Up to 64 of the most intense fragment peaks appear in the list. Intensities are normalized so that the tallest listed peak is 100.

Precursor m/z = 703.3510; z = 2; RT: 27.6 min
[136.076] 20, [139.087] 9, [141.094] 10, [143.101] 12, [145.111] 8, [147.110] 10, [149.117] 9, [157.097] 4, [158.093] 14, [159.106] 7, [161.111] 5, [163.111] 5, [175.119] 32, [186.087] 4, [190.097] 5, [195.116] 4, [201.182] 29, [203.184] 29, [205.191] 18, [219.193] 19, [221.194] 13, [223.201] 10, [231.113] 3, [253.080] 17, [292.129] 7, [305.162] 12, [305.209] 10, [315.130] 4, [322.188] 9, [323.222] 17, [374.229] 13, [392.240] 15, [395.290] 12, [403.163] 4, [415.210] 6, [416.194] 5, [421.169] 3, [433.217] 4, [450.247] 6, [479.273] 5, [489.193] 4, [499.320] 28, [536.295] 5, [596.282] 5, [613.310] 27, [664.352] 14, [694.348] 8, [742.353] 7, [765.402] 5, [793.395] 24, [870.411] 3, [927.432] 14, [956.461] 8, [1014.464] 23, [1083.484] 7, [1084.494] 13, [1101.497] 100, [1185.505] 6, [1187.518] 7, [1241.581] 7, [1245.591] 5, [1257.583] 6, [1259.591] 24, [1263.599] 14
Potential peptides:
* (itraq8)-SSGQEYQFR 99%
Modified residues: an iTRAQ 8-plex tag on the N-terminus
Precursor error: -4.7 ppm
Explained intensity: 32%
Backbone bonds with an ion: 8 of 8
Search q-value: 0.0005
Precursor neutral mass: 1404.687 Da
Cleavage: one end was not made by the enzyme
Order not shown by the fragments: none
Peak annotations: 175.119 y1, 613.310 y4, 793.395 b5, 1014.464 y8, 136.076 imm(Y), 927.432 y7, 664.352 b4, 158.093 y1-NH3, 305.162 y2-NH3, 322.188 y2, 956.461 b6, 694.348 precursor-H2O++, 742.353 y5, 450.247 y3, 765.402 a5, 479.273 b2, 536.295 b3, 596.282 y4-NH3, 403.163 int(QEY-H2O), 433.217 y3-NH3, 315.130 int(GQE), 870.411 y6, 421.169 int(QEY)

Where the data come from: The sample derives from Sus scrofa domesticus. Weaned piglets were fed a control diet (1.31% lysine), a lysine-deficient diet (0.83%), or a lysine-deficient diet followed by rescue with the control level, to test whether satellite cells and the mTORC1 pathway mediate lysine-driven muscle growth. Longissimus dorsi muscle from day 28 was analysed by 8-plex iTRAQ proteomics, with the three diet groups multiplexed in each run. Experimental condition: run type: fraction series; strain: Duroc x Landrace x Large White crossbred; material: longissimus dorsi skeletal muscle; multiplexed diets: control (1.31% lysine), lysine deficiency (0.83% lysine), lysine rescue, pooled reference; fraction: 10. Cleavage enzyme: trypsin. The peptide ions were fragmented by HCD; the mass spectrometer was Orbitrap Fusion.